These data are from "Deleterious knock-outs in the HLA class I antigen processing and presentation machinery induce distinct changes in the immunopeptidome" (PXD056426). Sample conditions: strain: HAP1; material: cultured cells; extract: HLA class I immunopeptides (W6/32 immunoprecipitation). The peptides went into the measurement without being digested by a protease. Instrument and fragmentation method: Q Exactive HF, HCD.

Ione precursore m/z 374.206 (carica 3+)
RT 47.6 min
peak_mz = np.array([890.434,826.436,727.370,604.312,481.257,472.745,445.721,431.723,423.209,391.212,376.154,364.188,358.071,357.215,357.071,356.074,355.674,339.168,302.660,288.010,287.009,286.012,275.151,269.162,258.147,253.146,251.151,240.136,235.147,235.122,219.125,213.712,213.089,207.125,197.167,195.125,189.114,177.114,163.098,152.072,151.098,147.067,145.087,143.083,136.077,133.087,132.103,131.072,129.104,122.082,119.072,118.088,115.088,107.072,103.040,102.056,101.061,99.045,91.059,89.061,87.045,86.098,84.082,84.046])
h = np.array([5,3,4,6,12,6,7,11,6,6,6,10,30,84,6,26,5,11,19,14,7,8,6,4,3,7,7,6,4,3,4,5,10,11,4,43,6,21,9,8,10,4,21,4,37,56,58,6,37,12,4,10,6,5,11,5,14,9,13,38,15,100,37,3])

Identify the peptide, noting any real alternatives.
KEKEPDYVL (confidence 99%)

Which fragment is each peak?
84.046 [imm E-H2O], 84.082 [imm K-NH3], 86.098 [imm L/I], 102.056 [imm E], 132.103 [y1], 136.077 [imm Y], 240.136 [b2-H2O], 258.147 [b2], 355.674 [b6-NH3²⁺], 364.188 [b6²⁺], 376.154 [PDY internal], 445.721 [b7²⁺], 727.370 [b6], 890.434 [b7]

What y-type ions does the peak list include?
y1.

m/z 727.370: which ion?
m/z 727.370 represents b6, namely the first 6 residues (KEKEPD), charge 1+.